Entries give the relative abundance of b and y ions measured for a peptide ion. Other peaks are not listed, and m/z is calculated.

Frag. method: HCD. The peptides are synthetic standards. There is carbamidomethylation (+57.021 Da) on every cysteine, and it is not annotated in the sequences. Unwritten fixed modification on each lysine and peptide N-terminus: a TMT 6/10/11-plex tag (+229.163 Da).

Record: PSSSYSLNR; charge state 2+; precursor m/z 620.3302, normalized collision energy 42
913.44 | 13 y8+,
838.41 | 41 b6+,
826.41 | 8 y7+,
751.38 | 25 b5+,
652.34 | 7 y5+,
588.32 | 42 b4+,
501.29 | 9 b3+,
489.28 | 9 y4+,
414.26 | 12 b2+,
289.16 | 10 y2+,
175.12 | 100 y1+

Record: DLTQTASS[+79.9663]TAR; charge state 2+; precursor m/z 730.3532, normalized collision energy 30
1115.51 | 15 y10+,
1002.43 | 11 y9+,
859.47 | 59 b6+,
788.44 | 24 b5+,
687.39 | 42 b4+,
559.33 | 39 b3+,
458.28 | 50 b2+,
347.20 | 93 y3+,
345.20 | 97 b1+,
246.16 | 34 y2+,
175.12 | 100 y1+

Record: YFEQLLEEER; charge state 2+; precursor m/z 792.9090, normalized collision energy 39
1410.70 | 13 b9+,
1281.66 | 12 b8+,
1192.58 | 36 y9+,
1152.61 | 21 b7+,
1045.52 | 17 y8+,
1023.57 | 23 b6+,
916.47 | 23 y7+,
910.49 | 66 b5+,
797.40 | 96 b4+,
788.41 | 15 y6+,
675.33 | 15 y5+,
669.34 | 53 b3+,
562.25 | 9 y4+,
540.30 | 33 b2+,
433.20 | 41 y3+,
393.23 | 62 b1+,
304.16 | 97 y2+,
175.12 | 100 y1+

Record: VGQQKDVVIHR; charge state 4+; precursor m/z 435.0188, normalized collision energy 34
738.43 | 13 y6+,
656.90 | 6 b8++,
623.40 | 10 y5+,
612.37 | 5 y8++,
607.37 | 25 b7++,
557.83 | 100 b6++,
548.35 | 18 y7++,
524.33 | 47 y4+,
514.32 | 35 b3+,
500.32 | 16 b5++,
425.26 | 58 y3+,
386.26 | 33 b2+,
329.24 | 20 b1+,
312.18 | 18 y2+,
262.67 | 5 y4++,
213.13 | 4 y3++,
175.12 | 44 y1+,
156.59 | 3 y2++

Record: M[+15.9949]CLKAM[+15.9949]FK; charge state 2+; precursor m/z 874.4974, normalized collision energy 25
1371.79 | 45 y7+,
1225.65 | 24 b6+,
1211.76 | 20 y6+,
1098.67 | 39 y5+,
1078.62 | 45 b5+,
1007.58 | 61 b4+,
741.42 | 69 y4+,
686.86 | 40 b7++,
686.40 | 70 y7++,
670.38 | 34 y3+,
650.32 | 41 b3+,
606.38 | 31 y6++,
537.24 | 23 b2+,
523.34 | 68 y2+,
377.21 | 49 b1+,
376.28 | 100 y1+

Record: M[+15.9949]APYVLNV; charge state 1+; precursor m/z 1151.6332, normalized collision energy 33
1034.55 | 21 b7+,
920.51 | 46 b6+,
807.43 | 71 b5+,
775.43 | 16 y7+,
708.36 | 67 b4+,
704.40 | 41 y6+,
545.30 | 10 b3+,
448.24 | 100 b2+,
377.21 | 75 b1+,
232.13 | 8 y2+

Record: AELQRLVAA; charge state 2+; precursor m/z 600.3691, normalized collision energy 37
899.53 | 30 y8+,
770.49 | 36 y7+,
671.39 | 26 b4+,
657.40 | 9 y6+,
555.85 | 53 b8++,
543.33 | 63 b3+,
529.35 | 12 y5+,
520.33 | 70 b7++,
470.79 | 33 b6++,
430.25 | 57 b2+,
414.25 | 100 b5++,
301.21 | 28 b1+,
260.16 | 6 y3+,
161.09 | 24 y2+